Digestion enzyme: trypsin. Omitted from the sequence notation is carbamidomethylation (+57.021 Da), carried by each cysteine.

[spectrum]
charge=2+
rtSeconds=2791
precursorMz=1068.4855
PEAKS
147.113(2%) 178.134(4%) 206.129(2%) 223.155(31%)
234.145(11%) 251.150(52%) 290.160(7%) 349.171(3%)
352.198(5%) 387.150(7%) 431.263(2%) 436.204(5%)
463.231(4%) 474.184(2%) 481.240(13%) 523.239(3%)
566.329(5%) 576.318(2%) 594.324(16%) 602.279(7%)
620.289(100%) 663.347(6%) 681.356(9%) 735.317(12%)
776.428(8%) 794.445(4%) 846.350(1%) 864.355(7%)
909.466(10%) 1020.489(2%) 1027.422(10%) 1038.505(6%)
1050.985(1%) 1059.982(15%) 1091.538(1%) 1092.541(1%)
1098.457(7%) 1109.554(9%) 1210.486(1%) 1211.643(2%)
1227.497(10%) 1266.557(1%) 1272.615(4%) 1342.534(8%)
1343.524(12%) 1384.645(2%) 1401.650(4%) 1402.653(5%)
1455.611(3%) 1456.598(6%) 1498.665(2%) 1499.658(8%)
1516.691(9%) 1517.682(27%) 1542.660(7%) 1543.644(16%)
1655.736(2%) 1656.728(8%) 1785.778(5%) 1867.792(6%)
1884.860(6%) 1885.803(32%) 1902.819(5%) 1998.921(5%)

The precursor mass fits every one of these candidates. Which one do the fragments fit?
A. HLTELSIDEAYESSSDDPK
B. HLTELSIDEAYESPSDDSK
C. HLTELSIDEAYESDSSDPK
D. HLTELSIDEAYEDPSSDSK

D. The counts of b and y ions that match are 23 for A, 26 for B, 23 for C and 30 for D.

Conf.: secure
Annotated peaks: 147.113 is y1, 223.155 is a2, 234.145 is y2, 251.150 is b2, 349.171 is y3, 352.198 is b3, 387.150 is DPSS internal, 436.204 is y4, 463.231 is b4-H2O, 474.184 is PSSDS internal, 481.240 is b4, 523.239 is y5, 566.329 is a5, 576.318 is b5-H2O, 594.324 is b5, 602.279 is y6-H2O, 620.289 is y6, 663.347 is b6-H2O, 681.356 is b6, 735.317 is y7, 776.428 is b7-H2O, 794.445 is b7, 846.350 is y8-H2O, 864.355 is y8, 909.466 is b8, 1020.489 is b9-H2O, 1027.422 is y9, 1038.505 is b9, 1059.982 is prec-NH3^2, 1091.538 is b10-H2O, 1092.541 is b10-H2O+i, 1098.457 is y10, 1109.554 is b10, 1210.486 is y11-NH3, 1227.497 is y11, 1272.615 is b11, 1342.534 is y12, 1401.650 is b12, 1402.653 is b12+i, 1455.611 is y13, 1498.665 is b13-H2O, 1516.691 is b13, 1542.660 is y14, 1655.736 is y15, 1867.792 is y17-H2O, 1885.803 is y17, 1902.819 is b17, 1998.921 is y18